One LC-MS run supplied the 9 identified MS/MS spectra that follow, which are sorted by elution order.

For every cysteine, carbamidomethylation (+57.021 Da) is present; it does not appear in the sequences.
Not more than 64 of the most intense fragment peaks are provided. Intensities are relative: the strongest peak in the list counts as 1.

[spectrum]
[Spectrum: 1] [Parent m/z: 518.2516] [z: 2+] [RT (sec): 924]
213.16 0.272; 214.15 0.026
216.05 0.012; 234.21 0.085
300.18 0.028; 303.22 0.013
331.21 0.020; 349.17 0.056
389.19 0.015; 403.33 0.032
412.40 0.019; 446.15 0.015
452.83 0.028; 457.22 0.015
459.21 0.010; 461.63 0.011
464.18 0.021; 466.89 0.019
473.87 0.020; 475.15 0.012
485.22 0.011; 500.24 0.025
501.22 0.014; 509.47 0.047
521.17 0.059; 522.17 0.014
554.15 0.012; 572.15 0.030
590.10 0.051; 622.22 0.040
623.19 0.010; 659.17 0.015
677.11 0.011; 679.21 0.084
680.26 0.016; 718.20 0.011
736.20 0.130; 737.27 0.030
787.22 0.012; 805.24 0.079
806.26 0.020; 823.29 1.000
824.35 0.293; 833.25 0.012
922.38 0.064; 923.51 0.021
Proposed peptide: LVSGGTGDDSK
ID confidence: 0.99
Modifications: none; Bond coverage: 9 of 10; Measured neutral mass: 1034.489 Da
Assigned peaks:
| m/z | ion |
|---|---|
| 234.21 | y2+ |
| 349.17 | y3+ |
| 464.18 | y4+ |
| 521.17 | y5+ |
| 622.22 | y6+ |
| 679.21 | y7+ |
| 736.20 | y8+ |
| 823.29 | y9+ |
| 922.38 | y10+ |
| 213.16 | b2+ |
| 300.18 | b3+ |
| 572.15 | b7+ |
| 805.24 | y9-H2O+ |
| 403.33 | y9-H2O++ |
| 452.83 | y10-H2O++ |
| 522.17 | y5+ 13C |
| 623.19 | y6+ 13C |
| 680.26 | y7+ 13C |
| 737.27 | y8+ 13C |
| 824.35 | y9+ 13C |
| 923.51 | y10+ 13C |

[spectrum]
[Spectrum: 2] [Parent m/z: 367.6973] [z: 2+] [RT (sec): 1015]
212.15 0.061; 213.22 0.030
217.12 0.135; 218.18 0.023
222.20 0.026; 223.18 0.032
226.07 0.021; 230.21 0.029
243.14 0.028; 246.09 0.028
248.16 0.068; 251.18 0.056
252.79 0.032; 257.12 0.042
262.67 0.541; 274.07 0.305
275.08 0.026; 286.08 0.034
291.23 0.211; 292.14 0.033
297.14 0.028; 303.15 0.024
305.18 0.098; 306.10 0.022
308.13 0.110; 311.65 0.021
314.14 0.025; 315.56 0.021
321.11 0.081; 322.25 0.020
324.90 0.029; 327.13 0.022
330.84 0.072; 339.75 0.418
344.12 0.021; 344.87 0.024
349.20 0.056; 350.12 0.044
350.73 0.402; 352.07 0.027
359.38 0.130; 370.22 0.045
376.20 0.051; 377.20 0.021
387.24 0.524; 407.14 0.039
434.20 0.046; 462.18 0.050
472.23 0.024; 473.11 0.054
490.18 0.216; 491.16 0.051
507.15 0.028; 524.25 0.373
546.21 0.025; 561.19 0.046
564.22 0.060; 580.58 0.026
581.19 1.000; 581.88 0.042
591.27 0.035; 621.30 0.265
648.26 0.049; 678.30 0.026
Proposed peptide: LMNAGTK
ID confidence: 0.90
Modifications: none; Bond coverage: 5 of 6; Measured neutral mass: 733.380 Da
Assigned peaks:
| m/z | ion |
|---|---|
| 248.16 | y2+ |
| 305.18 | y3+ |
| 376.20 | y4+ |
| 490.18 | y5+ |
| 621.30 | y6+ |
| 472.23 | y5-H2O+ |
| 217.12 | a2+ |
| 491.16 | y5+ 13C |

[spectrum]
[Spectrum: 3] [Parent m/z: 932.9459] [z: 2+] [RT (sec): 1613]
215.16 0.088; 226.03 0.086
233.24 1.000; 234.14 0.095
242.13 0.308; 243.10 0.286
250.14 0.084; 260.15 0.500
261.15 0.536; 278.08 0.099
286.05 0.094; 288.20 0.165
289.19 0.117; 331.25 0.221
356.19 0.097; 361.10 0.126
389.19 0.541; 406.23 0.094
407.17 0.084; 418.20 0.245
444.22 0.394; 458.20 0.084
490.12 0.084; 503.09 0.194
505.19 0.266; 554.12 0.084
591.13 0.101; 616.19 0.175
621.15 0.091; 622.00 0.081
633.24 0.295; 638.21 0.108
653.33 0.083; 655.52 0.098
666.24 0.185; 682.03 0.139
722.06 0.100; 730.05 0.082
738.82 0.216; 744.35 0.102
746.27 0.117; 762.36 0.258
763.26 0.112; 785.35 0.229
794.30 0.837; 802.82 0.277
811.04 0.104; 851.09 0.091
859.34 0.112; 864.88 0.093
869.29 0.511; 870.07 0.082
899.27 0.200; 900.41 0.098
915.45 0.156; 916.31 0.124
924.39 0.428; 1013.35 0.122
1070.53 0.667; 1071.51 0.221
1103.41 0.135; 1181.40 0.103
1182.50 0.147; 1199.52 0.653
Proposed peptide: FLQNYEGNHEQSSALK
ID confidence: 0.99
Modifications: none; Bond coverage: 14 of 15; Measured neutral mass: 1863.877 Da
Assigned peaks:
| m/z | ion |
|---|---|
| 260.15 | y2+ |
| 331.25 | y3+ |
| 418.20 | y4+ |
| 505.19 | y5+ |
| 633.24 | y6+ |
| 762.36 | y7+ |
| 899.27 | y8+ |
| 1013.35 | y9+ |
| 1070.53 | y10+ |
| 1199.52 | y11+ |
| 738.82 | y13++ |
| 802.82 | y14++ |
| 859.34 | y15++ |
| 261.15 | b2+ |
| 389.19 | b3+ |
| 503.09 | b4+ |
| 666.24 | b5+ |
| 1103.41 | b9+ |
| 242.13 | y2-H2O+ |
| 744.35 | y7-H2O+ |
| 1182.50 | y11-NH3+ |
| 233.24 | a2+ |
| 361.10 | a3+ |
| 638.21 | a5+ |
| 763.26 | y7+ 13C |
| 900.41 | y8+ 13C |
| 1071.51 | y10+ 13C |

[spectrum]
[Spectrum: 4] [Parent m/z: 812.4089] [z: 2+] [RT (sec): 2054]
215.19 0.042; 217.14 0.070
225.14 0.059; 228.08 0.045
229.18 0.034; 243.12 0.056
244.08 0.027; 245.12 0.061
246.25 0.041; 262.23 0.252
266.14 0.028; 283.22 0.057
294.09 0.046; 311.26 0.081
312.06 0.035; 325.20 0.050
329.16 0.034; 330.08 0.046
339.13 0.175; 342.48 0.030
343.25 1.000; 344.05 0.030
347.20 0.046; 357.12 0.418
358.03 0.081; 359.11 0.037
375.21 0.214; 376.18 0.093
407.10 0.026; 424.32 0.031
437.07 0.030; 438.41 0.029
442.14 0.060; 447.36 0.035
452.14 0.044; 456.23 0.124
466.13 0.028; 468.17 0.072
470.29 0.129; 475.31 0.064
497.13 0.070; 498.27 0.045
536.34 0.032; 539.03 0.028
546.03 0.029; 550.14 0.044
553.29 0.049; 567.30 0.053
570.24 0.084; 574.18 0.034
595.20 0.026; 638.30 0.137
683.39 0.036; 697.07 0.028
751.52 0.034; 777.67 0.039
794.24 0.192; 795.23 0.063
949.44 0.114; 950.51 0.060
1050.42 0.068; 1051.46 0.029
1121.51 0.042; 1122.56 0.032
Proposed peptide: M(ox)NIQATPTIYVNDK
ID confidence: 0.98
Modifications: oxidation on M1; Bond coverage: 5 of 13; Measured neutral mass: 1622.803 Da
Assigned peaks:
| m/z | ion |
|---|---|
| 638.30 | y5+ |
| 751.52 | y6+ |
| 949.44 | y8+ |
| 1050.42 | y9+ |
| 375.21 | b3+ |
| 574.18 | b5+ |
| 357.12 | b3-H2O+ |
| 347.20 | a3+ |
| 262.23 | y2+ or b2+ |
| 950.51 | y8+ 13C |
| 1051.46 | y9+ 13C |

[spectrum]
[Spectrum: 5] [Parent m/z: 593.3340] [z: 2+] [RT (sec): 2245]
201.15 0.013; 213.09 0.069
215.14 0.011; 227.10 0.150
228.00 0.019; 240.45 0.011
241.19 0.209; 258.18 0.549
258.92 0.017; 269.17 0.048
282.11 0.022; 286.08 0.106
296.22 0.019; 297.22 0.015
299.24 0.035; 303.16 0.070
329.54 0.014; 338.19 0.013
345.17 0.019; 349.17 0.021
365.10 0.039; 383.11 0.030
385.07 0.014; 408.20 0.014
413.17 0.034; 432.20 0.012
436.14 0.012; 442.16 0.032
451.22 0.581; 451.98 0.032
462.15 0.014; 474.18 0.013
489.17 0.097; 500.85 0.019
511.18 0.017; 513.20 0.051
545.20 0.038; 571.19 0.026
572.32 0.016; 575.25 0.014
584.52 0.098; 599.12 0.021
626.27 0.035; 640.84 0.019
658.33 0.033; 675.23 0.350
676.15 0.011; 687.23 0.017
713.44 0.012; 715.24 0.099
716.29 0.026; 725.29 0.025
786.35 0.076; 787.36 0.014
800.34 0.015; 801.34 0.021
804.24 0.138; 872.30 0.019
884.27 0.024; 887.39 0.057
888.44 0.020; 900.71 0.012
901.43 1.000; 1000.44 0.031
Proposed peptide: QGLTAGLAEAVR
ID confidence: 0.90
Modifications: none; Bond coverage: 6 of 11; Measured neutral mass: 1184.653 Da
Assigned peaks:
| m/z | ion |
|---|---|
| 545.20 | y5+ |
| 658.33 | y6+ |
| 715.24 | y7+ |
| 786.35 | y8+ |
| 887.39 | y9+ |
| 1000.44 | y10+ |
| 282.11 | b3-NH3+ |
| 383.11 | b4-NH3+ |
| 584.52 | precursor-H2O++ |
| 716.29 | y7+ 13C |
| 787.36 | y8+ 13C |
| 888.44 | y9+ 13C |

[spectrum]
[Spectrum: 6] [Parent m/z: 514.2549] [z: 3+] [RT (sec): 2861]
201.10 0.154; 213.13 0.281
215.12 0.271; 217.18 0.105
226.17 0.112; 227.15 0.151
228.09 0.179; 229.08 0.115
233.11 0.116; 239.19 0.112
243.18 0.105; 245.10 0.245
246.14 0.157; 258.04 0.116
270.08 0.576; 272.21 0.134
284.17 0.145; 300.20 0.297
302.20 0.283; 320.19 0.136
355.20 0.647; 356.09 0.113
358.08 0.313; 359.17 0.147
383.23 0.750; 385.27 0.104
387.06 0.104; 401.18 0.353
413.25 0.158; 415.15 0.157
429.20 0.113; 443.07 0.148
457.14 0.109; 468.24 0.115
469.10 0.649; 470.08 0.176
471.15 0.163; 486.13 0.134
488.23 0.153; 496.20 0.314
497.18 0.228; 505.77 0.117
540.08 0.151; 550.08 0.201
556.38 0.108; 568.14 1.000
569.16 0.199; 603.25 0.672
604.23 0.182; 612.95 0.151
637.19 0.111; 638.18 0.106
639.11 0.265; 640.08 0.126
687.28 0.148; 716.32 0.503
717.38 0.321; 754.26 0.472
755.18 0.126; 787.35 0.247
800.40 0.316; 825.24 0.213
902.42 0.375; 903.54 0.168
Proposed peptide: HTDDVADALDELVK
ID confidence: 0.99
Modifications: none; Bond coverage: 9 of 13; Measured neutral mass: 1539.743 Da
Assigned peaks:
| m/z | ion |
|---|---|
| 246.14 | y2+ |
| 359.17 | y3+ |
| 488.23 | y4+ |
| 603.25 | y5+ |
| 302.20 | y5++ |
| 716.32 | y6+ |
| 787.35 | y7+ |
| 902.42 | y8+ |
| 469.10 | b4+ |
| 568.14 | b5+ |
| 320.19 | b6++ |
| 754.26 | b7+ |
| 825.24 | b8+ |
| 413.25 | b8++ |
| 228.09 | y2-H2O+ |
| 470.08 | b4+ 13C |
| 569.16 | b5+ 13C |
| 604.23 | y5+ 13C |
| 755.18 | b7+ 13C |
| 903.54 | y8+ 13C |

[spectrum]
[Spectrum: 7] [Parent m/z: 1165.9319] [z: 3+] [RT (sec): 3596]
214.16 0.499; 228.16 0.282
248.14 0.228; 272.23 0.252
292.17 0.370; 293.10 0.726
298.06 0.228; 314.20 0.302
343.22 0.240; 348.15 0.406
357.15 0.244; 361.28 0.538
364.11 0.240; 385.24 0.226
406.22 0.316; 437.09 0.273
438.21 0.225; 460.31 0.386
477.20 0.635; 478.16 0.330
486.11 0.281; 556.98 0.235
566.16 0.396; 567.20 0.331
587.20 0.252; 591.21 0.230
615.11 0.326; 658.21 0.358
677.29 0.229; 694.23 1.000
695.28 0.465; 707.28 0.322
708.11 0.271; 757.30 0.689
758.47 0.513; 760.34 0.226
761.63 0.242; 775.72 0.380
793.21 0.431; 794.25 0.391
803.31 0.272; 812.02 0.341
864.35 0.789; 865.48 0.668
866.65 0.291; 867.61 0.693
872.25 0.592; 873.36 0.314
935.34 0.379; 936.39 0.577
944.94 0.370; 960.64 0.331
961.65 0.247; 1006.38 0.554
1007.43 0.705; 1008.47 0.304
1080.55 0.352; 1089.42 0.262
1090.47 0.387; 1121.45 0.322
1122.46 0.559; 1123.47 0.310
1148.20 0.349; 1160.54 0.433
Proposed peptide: RDTITAVDKLDESLTTEYQNLESLDNAVLTK
ID confidence: 0.99
Modifications: none; Bond coverage: 13 of 30; Measured neutral mass: 3494.774 Da
Assigned peaks:
| m/z | ion |
|---|---|
| 248.14 | y2+ |
| 361.28 | y3+ |
| 460.31 | y4+ |
| 760.34 | y7+ |
| 960.64 | y9+ |
| 1089.42 | y10+ |
| 272.23 | b2+ |
| 486.11 | b4+ |
| 587.20 | b5+ |
| 658.21 | b6+ |
| 757.30 | b7+ |
| 944.94 | b17++ |
| 1090.47 | b19++ |
| 803.31 | b21+++ |
| 343.22 | y3-H2O+ |
| 437.09 | b8++ or y8++ |
| 961.65 | y9+ 13C |

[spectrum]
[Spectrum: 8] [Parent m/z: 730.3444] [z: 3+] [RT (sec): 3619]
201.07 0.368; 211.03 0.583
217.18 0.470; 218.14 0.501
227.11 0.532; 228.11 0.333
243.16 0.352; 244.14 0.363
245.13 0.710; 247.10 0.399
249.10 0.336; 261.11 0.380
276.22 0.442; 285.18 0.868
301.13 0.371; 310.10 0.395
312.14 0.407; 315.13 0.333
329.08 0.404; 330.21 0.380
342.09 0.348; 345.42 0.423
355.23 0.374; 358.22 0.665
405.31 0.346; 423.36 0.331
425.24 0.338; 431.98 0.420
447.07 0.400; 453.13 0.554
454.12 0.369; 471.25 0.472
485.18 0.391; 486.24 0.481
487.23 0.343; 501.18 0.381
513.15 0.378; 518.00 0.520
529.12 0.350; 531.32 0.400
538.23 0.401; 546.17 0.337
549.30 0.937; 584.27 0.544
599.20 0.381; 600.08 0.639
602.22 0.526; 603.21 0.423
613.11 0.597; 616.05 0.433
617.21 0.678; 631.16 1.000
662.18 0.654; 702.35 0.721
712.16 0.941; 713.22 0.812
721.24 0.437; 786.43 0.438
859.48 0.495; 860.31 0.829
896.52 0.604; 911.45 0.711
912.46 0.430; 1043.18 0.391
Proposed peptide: EDLLM(ox)LDHYFSFISDEAK
ID confidence: 0.99
Modifications: oxidation on M5; Bond coverage: 7 of 17; Measured neutral mass: 2188.011 Da
Assigned peaks:
| m/z | ion |
|---|---|
| 218.14 | y2+ |
| 549.30 | y5+ |
| 896.52 | y8+ |
| 786.43 | y13++ |
| 245.13 | b2+ |
| 358.22 | b3+ |
| 471.25 | b4+ |
| 217.18 | a2+ |

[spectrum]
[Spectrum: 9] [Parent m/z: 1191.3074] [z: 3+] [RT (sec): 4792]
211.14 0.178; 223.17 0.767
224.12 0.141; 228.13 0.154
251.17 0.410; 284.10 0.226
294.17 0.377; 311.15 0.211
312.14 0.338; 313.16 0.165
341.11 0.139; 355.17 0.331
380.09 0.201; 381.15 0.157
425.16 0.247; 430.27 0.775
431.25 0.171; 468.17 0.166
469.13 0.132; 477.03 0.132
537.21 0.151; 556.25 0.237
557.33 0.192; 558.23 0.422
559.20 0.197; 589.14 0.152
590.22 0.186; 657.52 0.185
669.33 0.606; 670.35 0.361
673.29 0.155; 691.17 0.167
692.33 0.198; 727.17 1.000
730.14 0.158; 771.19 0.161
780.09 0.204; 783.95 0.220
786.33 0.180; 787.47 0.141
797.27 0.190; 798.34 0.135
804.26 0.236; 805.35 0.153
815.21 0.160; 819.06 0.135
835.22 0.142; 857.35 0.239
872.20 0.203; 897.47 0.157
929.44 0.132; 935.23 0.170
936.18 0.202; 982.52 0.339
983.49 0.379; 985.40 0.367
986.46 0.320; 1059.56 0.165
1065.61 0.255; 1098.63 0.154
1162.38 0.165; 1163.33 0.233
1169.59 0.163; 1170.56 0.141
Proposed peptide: SYEPLTLMISNGMQTLGVALPWAIGASLVKPGEK
ID confidence: 0.99
Modifications: none; Bond coverage: 14 of 33; Measured neutral mass: 3570.900 Da
Assigned peaks:
| m/z | ion |
|---|---|
| 430.27 | y4+ |
| 558.23 | y5+ |
| 857.35 | y8+ |
| 985.40 | y10+ |
| 1098.63 | y11+ |
| 1169.59 | y12+ |
| 819.06 | y16++ |
| 251.17 | b2+ |
| 380.09 | b3+ |
| 477.03 | b4+ |
| 590.22 | b5+ |
| 691.17 | b6+ |
| 804.26 | b7+ |
| 935.23 | b8+ |
| 673.29 | b6-H2O+ |
| 786.33 | b7-H2O+ |
| 223.17 | a2+ |
| 1162.38 | y23++ or y33+++ |
| 431.25 | y4+ 13C |
| 559.20 | y5+ 13C |
| 805.35 | b7+ 13C |
| 1170.56 | y12+ 13C |

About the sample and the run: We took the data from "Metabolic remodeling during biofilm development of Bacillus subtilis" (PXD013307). The sample comes from Bacillus subtilis subsp. subtilis NCIB 3610 = ATCC 6051 = DSM 10. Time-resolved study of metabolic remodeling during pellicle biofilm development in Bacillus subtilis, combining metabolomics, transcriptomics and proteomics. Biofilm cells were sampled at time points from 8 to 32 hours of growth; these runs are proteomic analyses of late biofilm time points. Experimental condition: strain: NCIB 3610; material: pellicle biofilm cells; time: 32 h. Proteolysis was carried out with trypsin. Fragmentation type: HCD. Fragment tolerance: 0.5 m/z.